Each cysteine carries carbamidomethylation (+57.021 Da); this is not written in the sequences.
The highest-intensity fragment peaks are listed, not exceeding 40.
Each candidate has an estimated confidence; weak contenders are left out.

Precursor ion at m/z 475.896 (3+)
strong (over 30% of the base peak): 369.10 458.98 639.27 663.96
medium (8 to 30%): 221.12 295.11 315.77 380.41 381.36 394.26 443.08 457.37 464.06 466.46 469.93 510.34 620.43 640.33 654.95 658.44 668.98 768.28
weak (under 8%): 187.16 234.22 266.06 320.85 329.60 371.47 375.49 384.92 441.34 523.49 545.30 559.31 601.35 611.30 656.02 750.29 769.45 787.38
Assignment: VSKDDLEEEFSK (prob. 99%)
Modified residues: none
Elemental formula: C61H96N14O25
Intensity explained: 65%
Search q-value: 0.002
Fragment assignments:
187.16	b2
234.22	y2
381.36	y3
384.92	y6++
394.26	b7++
441.34	y7++
443.08	y11+++
458.98	b8++
469.93	precursor-H2O+++
510.34	y4
523.49	b9++
545.30	b5
611.30	y10-H2O++
620.43	y10++
639.27	y5
654.95	y11-H2O++
658.44	b6
663.96	y11++
768.28	y6
787.38	b7

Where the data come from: Taxon: Arabidopsis thaliana. Enzyme: trypsin. The data come from LTQ Orbitrap Velos. Fragment m/z values are accurate only to about 0.5.